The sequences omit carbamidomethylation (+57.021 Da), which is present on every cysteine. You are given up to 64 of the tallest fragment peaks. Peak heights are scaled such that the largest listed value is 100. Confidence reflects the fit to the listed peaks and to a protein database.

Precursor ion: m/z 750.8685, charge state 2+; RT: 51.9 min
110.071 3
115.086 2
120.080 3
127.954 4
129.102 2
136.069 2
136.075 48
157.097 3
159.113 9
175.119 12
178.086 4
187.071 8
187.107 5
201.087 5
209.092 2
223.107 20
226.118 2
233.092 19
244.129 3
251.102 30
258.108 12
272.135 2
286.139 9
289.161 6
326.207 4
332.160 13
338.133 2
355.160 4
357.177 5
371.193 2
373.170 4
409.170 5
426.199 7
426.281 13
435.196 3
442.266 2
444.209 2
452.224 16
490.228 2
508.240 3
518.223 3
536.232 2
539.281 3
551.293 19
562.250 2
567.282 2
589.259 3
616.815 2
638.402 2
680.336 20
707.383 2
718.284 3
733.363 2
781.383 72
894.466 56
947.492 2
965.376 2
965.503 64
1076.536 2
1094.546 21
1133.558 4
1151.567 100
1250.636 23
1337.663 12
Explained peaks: 129.102: internal VG-CO; 136.075: Imm-Y; 157.097: internal VG; 159.113: internal SV-CO; 175.119: y1; 187.071: internal GE; 187.107: internal SV; 201.087: internal EA; 223.107: a2; 226.118: internal SVG-H2O; 233.092: b2-H2O; 244.129: internal SVG; 251.102: b2; 258.108: internal GEA; 272.135: y2-NH3; 286.139: internal VGE; 289.161: y2; 332.160: b3-H2O; 357.177: internal VGEA; 371.193: internal GEAL; 373.170: internal SVGE; 435.196: y3-NH3; 452.224: y3; 508.240: a5; 518.223: b5-H2O; 536.232: b5; 551.293: y4; 567.282: y10-H2O++; 589.259: b6-H2O; 616.815: y11-H2O++; 680.336: y5; 781.383: y6; 894.466: y7; 947.492: y8-H2O; 965.503: y8; 1076.536: y9-H2O; 1094.546: y9; 1133.558: y10-H2O; 1151.567: y10; 1250.636: y11; 1337.663: y12
Peptide call: YSVGEALTEVYNR
Conf.: very strong
Close rivals: nothing close
Chemical formula: C66H101N17O23
Precursor mass error: -2.1 ppm
Bond coverage: 12 of 12
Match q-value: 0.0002
Precursor neutral mass: 1499.722 Da
Order not fixed by the main ion series: none

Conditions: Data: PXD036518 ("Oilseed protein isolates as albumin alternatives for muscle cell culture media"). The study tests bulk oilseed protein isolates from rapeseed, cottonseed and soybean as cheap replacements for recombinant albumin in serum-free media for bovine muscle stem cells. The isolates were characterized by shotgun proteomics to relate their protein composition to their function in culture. Experimental condition: organism: Brassica napus; material: rapeseed protein isolate; extract: alkaline extraction, acid precipitation, soluble at pH 7.2, ultrafiltration 3 kDa. The digestion used trypsin. MS/MS on Orbitrap Exploris 480, fragmentation by HCD.